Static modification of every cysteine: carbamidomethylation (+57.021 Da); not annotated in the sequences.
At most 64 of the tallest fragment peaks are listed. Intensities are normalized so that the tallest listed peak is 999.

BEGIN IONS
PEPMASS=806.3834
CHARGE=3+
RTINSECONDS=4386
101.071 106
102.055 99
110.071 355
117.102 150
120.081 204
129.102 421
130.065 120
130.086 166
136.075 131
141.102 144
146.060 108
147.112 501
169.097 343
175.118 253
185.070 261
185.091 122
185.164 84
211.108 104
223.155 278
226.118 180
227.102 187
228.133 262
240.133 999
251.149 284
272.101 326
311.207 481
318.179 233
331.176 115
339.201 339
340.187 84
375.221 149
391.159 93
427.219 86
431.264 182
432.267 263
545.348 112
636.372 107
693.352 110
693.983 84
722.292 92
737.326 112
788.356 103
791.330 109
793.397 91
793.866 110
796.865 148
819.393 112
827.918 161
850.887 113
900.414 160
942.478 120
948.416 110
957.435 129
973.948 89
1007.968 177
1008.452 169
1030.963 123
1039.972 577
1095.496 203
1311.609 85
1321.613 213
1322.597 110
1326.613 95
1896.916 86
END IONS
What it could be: {"VQNEFVNLSNQLNQSHGDM[+15.9949]AR": "strong"}
Modified residues: oxidation on M19; Chemical formula: C99H157N33O36S; Monoisotopic mass: 2416.1190 Da; Bond coverage: 7 of 20; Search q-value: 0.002; Organism: Marchantia polymorpha; Measured neutral mass: 2416.128 Da
Ions assigned: 101.071 -> imm. Q, 102.055 -> imm. E, 110.071 -> imm. H, 120.081 -> imm. F, 175.118 -> y1, 211.108 -> b2-NH3, 228.133 -> b2, 737.326 -> y13²⁺, 793.866 -> y14²⁺, 850.887 -> y15²⁺, 900.414 -> y16²⁺, 973.948 -> y17²⁺, 1095.496 -> y19²⁺

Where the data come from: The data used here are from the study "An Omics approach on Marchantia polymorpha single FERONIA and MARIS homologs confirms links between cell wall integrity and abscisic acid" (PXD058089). Organism(s): Marchantia polymorpha. Recorded for this sample: run type: fraction series; material: thallus with rhizoids; pooled conditions: Tak-1, Tak-2, Mpfer-1, Mpmri-1; extract: strong cation exchange fractionation; fraction: SCX fraction 8. Proteins were subjected to digestion with trypsin. MS instrument: Q Exactive Plus | fragmentation: HCD.